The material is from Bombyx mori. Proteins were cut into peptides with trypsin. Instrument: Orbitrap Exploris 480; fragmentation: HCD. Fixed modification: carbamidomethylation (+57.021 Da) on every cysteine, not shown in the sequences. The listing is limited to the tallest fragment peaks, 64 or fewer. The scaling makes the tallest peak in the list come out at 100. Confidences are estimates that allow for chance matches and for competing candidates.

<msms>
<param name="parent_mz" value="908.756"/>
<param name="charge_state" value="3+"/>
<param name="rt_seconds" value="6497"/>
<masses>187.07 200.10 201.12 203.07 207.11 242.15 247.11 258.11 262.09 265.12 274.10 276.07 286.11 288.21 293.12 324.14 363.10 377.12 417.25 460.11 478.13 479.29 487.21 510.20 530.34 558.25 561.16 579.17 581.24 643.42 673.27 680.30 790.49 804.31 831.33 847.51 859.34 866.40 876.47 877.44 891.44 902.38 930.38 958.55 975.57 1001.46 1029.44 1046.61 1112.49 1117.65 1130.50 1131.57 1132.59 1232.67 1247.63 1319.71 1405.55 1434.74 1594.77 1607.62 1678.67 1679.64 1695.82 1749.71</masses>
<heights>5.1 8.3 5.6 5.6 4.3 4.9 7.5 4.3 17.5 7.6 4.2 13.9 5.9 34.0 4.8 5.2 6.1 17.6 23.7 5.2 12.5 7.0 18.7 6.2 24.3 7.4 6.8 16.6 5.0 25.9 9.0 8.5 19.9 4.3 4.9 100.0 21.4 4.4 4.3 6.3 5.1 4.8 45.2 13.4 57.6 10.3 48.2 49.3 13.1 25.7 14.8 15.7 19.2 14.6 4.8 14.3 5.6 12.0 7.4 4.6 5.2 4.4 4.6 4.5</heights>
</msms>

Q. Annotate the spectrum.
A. 288.21 [y_2], 417.25 [y_3], 530.34 [y_4], 643.42 [y_5], 790.49 [y_6], 847.51 [y_7], 975.57 [y_8], 1046.61 [y_9], 1117.65 [y_10], 1232.67 [y_11], 1319.71 [y_12], 1434.74 [y_13], 1594.77 [y_14], 1695.82 [y_15], 487.21 [b_3], 558.25 [b_4], 673.27 [b_5], 859.34 [b_7], 930.38 [b_8], 1029.44 [b_9], 1130.50 [b_10], 1405.55 [b_12], 1607.62 [b_14], 804.31 [b_14++], 1678.67 [b_15], 1749.71 [b_16], 958.55 [y_8-NH3], 479.29 [y_8-H2O++], 1112.49 [b_10-H2O], 902.38 [a_8], 1001.46 [a_9], 187.07 [internal-AD], 200.10 [internal-AQ], 201.12 [internal-VT], 203.07 [internal-DS], 258.11 [internal-GEA], 262.09 [internal-TC], 274.10 [internal-SDA], 276.07 [internal-CD], 324.14 [internal-HAD], 363.10 [internal-CDS], 377.12 [internal-TCD], 478.13 [internal-CDSD]

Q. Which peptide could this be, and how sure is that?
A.
1. YWHADGEAVTCDSDAAQGFLLELR | 99%

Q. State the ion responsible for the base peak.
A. m/z: 847.51 | Ion: y_7 | Description: the last 7 residues (GFLLELR), charge 1+

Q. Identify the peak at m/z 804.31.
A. Ion: b_14++. m/z: 804.31. Corresponds to the first 14 residues (YWHADGEAVTCDSD), charge 2+.

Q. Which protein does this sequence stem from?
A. Fascin (A0A8R2M300), residues 449 to 472.

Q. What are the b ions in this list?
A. b3, b4, b5, b7, b8, b9, b10, b12, b14, b15 and b16.